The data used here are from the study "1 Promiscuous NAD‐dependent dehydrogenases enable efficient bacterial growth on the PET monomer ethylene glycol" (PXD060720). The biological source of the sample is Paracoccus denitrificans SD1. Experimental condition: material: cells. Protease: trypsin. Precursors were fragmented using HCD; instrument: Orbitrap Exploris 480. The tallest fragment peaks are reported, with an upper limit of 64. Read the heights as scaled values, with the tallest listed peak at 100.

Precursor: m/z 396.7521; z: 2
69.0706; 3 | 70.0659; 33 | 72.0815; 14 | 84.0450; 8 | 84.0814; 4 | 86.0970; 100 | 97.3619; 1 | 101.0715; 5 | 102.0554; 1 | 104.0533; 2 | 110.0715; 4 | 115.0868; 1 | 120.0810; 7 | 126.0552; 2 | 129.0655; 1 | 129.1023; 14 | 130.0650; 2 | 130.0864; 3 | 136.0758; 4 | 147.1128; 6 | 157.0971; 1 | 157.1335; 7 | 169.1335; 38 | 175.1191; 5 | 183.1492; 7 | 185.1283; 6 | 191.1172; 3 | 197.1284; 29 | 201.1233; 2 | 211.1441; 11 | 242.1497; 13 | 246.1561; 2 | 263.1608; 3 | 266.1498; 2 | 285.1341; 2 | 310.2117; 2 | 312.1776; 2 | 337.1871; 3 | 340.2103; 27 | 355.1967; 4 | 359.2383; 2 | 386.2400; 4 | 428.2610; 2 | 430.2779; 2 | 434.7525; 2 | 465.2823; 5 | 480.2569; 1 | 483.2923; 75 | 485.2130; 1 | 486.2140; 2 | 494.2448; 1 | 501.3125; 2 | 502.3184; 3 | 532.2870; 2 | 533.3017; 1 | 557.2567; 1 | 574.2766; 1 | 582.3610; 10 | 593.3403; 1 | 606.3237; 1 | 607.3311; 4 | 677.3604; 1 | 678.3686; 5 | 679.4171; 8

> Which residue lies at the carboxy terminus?
Lysine, symbol K.

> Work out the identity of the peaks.
86.0970 = imm L/I | 483.2923 = y5 | 169.1335 = int(PV-CO) | 70.0659 = imm P | 197.1284 = int(PV) | 340.2103 = y7²⁺ | 72.0815 = imm V | 129.1023 = y1-H2O | 242.1497 = y5²⁺ | 211.1441 = b2 | 582.3610 = y6 | 679.4171 = y7 | 183.1492 = a2 | 147.1128 = y1 | 386.2400 = y4 | 84.0814 = imm K-NH3 | 130.0864 = y1-NH3 | 337.1871 = int(PPAA) | 201.1233 = y2-NH3 | 266.1498 = int(PPA) | 310.2117 = b3

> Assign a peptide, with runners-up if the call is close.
{"IPVPPAAK": "almost certain, 99%"}

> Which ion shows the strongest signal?
m/z 86.0970 represents imm L/I, namely the immonium ion of leucine or isoleucine.

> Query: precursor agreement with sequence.
The theoretical value, m/z 396.7525, yields a relative error of -1.1 ppm.

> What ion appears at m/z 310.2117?
m/z 310.2117 represents b3, namely the first 3 residues (IPV), charge 1+.

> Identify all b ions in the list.
b2 and b3.